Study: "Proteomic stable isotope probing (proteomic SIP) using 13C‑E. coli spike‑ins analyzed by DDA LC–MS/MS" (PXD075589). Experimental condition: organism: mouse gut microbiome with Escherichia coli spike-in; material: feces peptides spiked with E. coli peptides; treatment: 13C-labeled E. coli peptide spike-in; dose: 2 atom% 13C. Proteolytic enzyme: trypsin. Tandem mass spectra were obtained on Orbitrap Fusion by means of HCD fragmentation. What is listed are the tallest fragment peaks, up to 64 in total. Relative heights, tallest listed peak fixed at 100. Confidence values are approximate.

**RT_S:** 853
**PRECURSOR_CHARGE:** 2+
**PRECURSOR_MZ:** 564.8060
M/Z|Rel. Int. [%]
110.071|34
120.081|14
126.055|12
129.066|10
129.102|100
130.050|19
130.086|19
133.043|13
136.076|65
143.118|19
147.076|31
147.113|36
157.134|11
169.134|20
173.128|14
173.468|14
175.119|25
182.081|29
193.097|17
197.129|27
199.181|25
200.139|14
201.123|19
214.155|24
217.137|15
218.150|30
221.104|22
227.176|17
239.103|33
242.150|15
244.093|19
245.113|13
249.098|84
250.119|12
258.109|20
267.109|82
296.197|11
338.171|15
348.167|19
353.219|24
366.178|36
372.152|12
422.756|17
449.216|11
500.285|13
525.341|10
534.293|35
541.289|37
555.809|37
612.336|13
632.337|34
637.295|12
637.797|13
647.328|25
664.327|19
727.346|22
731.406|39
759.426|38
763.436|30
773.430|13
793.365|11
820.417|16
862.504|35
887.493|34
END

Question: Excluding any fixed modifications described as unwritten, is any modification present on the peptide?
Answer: Modifications to report: none.

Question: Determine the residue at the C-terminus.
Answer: Y, tyrosine.

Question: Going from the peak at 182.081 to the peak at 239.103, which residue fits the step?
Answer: Measured gap 57.022 versus residue mass 57.021: a match to glycine (G).

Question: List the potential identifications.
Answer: EHVTKPVVGY [almost certain]

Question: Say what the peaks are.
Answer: {"249.098": "b2-H2O+", "267.109": "b2+", "136.076": "imm. Y", "366.178": "b3+", "534.293": "y5+", "862.504": "y8+", "110.071": "imm. H", "239.103": "y2+", "763.436": "y7+", "182.081": "y1+", "353.219": "int(PVVG)", "348.167": "b3-H2O+", "338.171": "y3+", "773.430": "b7-H2O+", "500.285": "y9++", "296.197": "int(PVV)", "449.216": "b4-H2O+"}